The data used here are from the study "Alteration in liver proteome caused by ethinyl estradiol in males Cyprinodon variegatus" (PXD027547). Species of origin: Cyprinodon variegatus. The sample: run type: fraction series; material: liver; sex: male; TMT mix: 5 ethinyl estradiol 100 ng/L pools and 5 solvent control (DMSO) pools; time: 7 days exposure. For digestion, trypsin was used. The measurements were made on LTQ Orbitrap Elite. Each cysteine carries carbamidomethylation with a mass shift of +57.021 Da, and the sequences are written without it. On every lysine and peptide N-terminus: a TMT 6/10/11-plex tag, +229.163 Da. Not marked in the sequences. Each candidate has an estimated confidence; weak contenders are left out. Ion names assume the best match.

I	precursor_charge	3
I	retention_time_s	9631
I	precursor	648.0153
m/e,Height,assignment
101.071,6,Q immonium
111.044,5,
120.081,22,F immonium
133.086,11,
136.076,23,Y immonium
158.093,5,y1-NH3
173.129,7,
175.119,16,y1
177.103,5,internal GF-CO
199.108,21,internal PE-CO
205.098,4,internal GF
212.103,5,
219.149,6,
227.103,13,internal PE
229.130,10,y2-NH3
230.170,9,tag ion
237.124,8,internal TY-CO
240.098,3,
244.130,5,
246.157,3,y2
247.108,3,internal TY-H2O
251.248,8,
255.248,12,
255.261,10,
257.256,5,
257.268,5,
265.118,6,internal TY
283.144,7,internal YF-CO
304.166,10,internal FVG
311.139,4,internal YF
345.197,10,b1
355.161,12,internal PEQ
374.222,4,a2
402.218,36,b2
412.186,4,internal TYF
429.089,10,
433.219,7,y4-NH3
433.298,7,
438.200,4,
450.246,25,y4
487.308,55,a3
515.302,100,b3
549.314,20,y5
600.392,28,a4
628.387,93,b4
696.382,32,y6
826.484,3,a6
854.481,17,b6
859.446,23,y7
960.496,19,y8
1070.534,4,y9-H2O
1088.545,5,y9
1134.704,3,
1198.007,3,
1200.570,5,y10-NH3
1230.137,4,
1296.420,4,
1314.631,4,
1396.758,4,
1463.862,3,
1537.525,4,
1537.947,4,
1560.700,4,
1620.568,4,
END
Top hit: DGLLPEQTYFVGFAR, probability 99%
Formula: C88[13C]4H137N20[15N]O25; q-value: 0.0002; From protein: Glucose-6-phosphate 1-dehydrogenase (A0A3Q2D628); Residues: 56-70; Organism: Cyprinodon variegatus; Neutral mass: 1941.024 Da; Order not fixed by the main ion series: P5-E6, G12-F13